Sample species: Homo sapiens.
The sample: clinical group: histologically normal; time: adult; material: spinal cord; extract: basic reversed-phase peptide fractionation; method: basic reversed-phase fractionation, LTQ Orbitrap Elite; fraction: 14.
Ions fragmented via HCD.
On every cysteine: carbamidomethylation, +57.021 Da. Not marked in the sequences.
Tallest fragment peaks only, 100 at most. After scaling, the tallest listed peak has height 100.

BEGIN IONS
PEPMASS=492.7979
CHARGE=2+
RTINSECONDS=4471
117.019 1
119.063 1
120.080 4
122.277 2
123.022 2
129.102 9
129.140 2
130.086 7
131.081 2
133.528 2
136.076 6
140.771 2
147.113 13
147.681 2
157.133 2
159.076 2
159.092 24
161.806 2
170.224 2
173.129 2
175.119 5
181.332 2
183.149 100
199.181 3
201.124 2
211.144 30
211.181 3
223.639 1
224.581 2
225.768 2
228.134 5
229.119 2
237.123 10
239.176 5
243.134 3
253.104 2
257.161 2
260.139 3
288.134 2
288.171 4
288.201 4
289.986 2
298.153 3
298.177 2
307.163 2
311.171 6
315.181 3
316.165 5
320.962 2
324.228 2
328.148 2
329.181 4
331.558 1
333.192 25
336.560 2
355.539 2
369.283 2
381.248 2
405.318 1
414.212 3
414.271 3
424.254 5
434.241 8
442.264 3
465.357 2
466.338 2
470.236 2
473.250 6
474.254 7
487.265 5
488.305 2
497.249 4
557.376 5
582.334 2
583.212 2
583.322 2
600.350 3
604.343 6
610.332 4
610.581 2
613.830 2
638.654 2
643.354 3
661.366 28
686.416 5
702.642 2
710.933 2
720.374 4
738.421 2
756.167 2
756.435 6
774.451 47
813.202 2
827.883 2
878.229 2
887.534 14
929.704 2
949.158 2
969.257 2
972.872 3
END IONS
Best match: PILGLGTWK - 65%; else PLIGLGTWK - 35%
The I/L forms fit the peaks equally well.
Precursor neutral mass: 983.581 Da
Fragment ions (best match):
129.102  y1-H2O
130.086  y1-NH3
131.081  internal GT-CO
147.113  y1
159.076  internal GT
159.092  Imm-W
183.149  a2
211.144  b2
228.134  internal GLG
260.139  internal TW-CO
288.134  internal TW
315.181  y2-H2O
316.165  y2-NH3
324.228  b3
329.181  internal GLGT
333.192  y2
381.248  b4
434.241  y3
473.250  y4-H2O
604.343  y5
643.354  y6-H2O
661.366  y6
756.435  y7-H2O
774.451  y7
887.534  y8